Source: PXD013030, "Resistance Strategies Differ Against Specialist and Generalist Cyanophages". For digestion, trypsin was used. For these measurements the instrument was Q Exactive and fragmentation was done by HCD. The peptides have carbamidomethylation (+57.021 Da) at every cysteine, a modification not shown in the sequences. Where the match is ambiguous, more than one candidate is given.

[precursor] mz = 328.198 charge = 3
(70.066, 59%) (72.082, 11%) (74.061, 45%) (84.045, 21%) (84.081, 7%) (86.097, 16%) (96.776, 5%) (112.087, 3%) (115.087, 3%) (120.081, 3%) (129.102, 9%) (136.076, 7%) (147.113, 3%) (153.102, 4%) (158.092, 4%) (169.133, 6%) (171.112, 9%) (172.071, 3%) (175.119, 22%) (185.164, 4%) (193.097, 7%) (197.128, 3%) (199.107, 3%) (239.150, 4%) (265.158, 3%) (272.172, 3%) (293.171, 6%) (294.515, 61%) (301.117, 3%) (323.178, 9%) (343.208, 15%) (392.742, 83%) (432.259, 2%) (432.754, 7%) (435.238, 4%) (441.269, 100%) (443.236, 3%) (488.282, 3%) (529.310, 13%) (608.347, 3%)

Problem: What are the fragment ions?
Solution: 175.12 y(1) +R, 432.26 y(4) +SAV, 529.31 y(5) +P, 265.16 y(5) 2+, 343.21 y(6) 2+ +R, 392.74 y(7) 2+ +V, 441.27 y(8) 2+ +P, 294.52 y(8) 3+, 199.11 b(2) +TP, 158.09 y(1)-NH3, 432.75 y(8)-NH3 2+, 74.06 a(1), 171.11 a(2), 169.13 internal PV-CO, 197.13 internal PV, 608.35 internal PVRPSA, 70.07 immonium P, 72.08 immonium V, 112.09 immonium R-NH3

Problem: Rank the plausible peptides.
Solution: {"TPVRPSAVR": "99%"}